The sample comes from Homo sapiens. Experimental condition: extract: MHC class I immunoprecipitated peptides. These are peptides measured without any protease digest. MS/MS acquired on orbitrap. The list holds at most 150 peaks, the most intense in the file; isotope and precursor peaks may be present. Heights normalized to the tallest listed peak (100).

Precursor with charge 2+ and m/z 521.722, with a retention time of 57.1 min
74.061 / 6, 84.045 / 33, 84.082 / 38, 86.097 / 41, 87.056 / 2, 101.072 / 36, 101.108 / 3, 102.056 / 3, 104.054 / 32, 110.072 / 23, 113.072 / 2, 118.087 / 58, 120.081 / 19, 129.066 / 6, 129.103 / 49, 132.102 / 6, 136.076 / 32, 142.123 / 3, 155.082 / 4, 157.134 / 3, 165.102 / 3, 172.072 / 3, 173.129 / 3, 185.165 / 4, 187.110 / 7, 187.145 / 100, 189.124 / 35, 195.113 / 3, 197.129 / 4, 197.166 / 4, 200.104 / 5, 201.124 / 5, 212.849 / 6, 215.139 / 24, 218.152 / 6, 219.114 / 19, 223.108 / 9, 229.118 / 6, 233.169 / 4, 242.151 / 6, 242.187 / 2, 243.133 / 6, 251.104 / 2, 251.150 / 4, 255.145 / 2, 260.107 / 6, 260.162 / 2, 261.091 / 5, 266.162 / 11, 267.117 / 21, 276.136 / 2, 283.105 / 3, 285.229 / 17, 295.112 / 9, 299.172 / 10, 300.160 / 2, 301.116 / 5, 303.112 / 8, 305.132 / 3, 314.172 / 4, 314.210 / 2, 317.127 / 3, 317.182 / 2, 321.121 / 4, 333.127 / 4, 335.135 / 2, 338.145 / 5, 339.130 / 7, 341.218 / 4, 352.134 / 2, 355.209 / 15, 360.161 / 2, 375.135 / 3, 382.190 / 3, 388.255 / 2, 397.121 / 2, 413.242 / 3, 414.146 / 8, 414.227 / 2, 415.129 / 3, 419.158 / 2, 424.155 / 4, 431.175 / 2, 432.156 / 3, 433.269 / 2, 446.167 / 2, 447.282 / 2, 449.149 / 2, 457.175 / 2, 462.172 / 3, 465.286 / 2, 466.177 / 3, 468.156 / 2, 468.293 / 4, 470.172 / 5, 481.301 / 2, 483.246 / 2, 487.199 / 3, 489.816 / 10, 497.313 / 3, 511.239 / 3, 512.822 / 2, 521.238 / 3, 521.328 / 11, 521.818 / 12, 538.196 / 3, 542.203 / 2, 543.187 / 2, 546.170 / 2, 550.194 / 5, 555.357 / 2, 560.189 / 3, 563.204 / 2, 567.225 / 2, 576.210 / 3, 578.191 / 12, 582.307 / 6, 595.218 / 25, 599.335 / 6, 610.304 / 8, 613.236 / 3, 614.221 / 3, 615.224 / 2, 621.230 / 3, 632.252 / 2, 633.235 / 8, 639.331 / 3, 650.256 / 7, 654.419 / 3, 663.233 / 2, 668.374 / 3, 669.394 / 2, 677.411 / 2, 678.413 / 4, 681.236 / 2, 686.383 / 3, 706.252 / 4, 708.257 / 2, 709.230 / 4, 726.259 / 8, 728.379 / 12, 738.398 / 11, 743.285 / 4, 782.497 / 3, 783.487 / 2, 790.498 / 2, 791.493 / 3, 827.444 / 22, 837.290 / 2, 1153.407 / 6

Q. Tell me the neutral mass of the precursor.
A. Neutral mass: 1041.429 Da; formula: (m/z − 1.00728) × 2.

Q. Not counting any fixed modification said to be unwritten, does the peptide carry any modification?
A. None to report.

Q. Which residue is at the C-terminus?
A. It is valine (V).

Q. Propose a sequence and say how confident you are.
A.
1) YMENGMQAV 0.99

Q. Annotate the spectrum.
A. 84.05 -> Imm-E-H2O | 87.06 -> Imm-N | 101.07 -> Imm-Q | 102.06 -> Imm-E | 104.05 -> Imm-M | 118.09 -> y1 | 136.08 -> Imm-Y | 189.12 -> y2 | 267.12 -> a2 | 283.11 -> internal ENG-H2O | 295.11 -> b2 | 299.17 -> y3-H2O | 301.12 -> internal ENG | 303.11 -> internal NGM | 317.13 -> internal GMQ | 317.18 -> y3 | 375.14 -> internal MEN | 424.16 -> b3 | 431.18 -> internal NGMQ | 432.16 -> internal MENG | 538.20 -> b4 | 567.23 -> a5 | 578.19 -> b5-NH3 | 595.22 -> b5 | 709.23 -> b6-NH3 | 726.26 -> b6 | 837.29 -> b7-NH3

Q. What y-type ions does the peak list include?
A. y1, y2 and y3.

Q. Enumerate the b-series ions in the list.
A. b2, b3, b4, b5 and b6.

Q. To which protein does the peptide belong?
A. E3 SUMO-protein ligase CBX4 (CBX4, O00257), residues 269 to 277.